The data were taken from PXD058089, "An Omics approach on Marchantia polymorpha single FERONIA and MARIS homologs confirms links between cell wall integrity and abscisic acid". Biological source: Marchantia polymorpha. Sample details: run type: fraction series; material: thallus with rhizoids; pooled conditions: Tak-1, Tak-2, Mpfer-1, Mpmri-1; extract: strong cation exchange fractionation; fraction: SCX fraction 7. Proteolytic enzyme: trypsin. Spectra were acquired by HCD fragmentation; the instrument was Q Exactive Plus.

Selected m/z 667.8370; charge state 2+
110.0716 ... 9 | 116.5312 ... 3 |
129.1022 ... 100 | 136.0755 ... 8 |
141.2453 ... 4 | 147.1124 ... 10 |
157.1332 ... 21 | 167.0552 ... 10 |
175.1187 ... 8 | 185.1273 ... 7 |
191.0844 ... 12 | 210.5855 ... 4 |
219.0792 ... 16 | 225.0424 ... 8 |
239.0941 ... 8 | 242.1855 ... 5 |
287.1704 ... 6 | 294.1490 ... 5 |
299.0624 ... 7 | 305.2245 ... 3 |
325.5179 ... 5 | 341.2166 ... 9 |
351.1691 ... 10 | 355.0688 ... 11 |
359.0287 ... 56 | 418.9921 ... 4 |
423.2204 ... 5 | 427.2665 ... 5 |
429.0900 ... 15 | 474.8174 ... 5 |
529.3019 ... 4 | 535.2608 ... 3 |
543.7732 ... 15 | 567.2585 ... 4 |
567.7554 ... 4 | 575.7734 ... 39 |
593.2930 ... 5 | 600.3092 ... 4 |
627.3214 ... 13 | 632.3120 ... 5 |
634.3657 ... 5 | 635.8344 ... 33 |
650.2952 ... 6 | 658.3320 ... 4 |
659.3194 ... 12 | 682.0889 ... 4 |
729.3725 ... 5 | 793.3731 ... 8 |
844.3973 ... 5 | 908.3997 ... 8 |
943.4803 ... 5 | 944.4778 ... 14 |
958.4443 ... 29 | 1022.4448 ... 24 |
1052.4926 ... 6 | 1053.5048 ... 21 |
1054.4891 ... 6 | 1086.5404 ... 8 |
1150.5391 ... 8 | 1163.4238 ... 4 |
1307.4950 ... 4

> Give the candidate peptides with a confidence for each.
{"ALKNDAELEGM[+15.9949]K": "99%"}

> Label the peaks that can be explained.
129.1022 -> y1-18, 147.1124 -> y1, 157.1332 -> a2, 185.1273 -> b2, 287.1704 -> y3-64, 294.1490 -> y2, 351.1691 -> y3, 427.2665 -> b4, 543.7732 -> y10-64^2, 567.2585 -> y10-17^2, 567.7554 -> y10-17^2 M+1, 575.7734 -> y10^2, 593.2930 -> y5, 632.3120 -> y11^2, 635.8344 -> prec-64^2, 659.3194 -> prec-17^2, 729.3725 -> y7-64, 793.3731 -> y7, 844.3973 -> y8-64, 908.3997 -> y8, 958.4443 -> y9-64, 1022.4448 -> y9, 1086.5404 -> y10-64, 1150.5391 -> y10

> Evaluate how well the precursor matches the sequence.
The calculated m/z comes out at 667.8347, for an error of +3.5 ppm.